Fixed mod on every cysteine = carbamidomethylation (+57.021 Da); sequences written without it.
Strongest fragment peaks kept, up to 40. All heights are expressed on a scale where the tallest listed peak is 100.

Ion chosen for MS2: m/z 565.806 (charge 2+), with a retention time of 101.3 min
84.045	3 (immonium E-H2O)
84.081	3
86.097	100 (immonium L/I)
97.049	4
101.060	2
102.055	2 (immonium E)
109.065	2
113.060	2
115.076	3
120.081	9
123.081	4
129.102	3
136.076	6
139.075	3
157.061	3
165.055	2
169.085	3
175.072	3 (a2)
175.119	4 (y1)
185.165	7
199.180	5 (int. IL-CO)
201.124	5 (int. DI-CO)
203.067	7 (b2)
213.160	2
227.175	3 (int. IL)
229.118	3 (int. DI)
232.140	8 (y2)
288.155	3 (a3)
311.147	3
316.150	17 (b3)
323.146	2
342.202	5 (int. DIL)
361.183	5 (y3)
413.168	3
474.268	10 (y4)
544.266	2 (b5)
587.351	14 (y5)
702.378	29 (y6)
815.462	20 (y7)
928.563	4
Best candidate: SDILDILEGR
Confidence: almost certain
PTMs: none; Intensity explained: 78%; Cleavages seen: 8 of 9; Organism: Giardia intestinalis; Order not shown by the fragments: S1-D2

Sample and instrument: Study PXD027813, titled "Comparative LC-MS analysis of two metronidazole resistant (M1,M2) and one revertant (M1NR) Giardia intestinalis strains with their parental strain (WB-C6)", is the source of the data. The sample analysed here came from Giardia lamblia ATCC 50803. Proteomic comparison of two UV-mutagenesis-derived, in vitro selected metronidazole-resistant Giardia intestinalis lines (M1, M2) and a spontaneous sensitive revertant (M1NR) with their parental line WB-C6, to find changes underlying metronidazole resistance. Four replicates per line were grown without metronidazole; M1 was also grown with 20 µM metronidazole. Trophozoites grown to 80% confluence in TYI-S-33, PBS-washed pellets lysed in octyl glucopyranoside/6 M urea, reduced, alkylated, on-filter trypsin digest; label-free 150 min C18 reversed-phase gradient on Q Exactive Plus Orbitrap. Experimental condition: material: trophozoite cells; medium: TYI-S-33; strain: WB-C6; genotype: parental, metronidazole sensitive. Proteolysis: trypsin. How were the spectra acquired? On Q Exactive Plus, using HCD.